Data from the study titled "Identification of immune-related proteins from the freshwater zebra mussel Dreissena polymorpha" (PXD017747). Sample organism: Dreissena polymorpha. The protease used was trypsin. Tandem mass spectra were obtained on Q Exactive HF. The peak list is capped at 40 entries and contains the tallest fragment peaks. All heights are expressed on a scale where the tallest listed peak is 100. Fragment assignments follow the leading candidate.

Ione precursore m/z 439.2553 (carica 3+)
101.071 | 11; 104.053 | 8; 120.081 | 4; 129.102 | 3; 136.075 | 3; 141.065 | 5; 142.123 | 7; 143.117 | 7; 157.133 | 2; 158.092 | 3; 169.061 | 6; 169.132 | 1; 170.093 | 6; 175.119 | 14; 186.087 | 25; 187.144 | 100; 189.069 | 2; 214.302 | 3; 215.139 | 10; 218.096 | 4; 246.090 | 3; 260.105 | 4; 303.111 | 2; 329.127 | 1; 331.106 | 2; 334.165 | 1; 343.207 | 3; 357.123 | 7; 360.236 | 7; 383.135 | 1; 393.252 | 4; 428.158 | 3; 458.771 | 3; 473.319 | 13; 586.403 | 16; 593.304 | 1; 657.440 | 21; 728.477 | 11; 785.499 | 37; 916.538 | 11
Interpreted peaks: {"104.053": "Imm-M", "158.092": "y1-NH3", "175.119": "y1", "186.087": "internal AN", "187.144": "a2", "189.069": "internal MG", "215.139": "b2", "218.096": "internal NM-CO", "246.090": "internal NM", "260.105": "internal MGA", "303.111": "internal NMG", "343.207": "y2-NH3", "360.236": "y2", "393.252": "y7^2", "458.771": "y8^2", "473.319": "y3", "586.403": "y4", "657.440": "y5", "728.477": "y6", "785.499": "y7", "916.538": "y8"}
What it could be:
  TIANMGAALIK[+57.0215]R 90%
Calculated mass: 1314.7442 Da
Bond coverage: 9 of 11
Protein match: Vitellogenin domain-containing protein (DPMN_192633, A0A9D4BFA6)
Observed mass: 1314.744 Da
Stretches of unproven order: T1-I2, A3-N4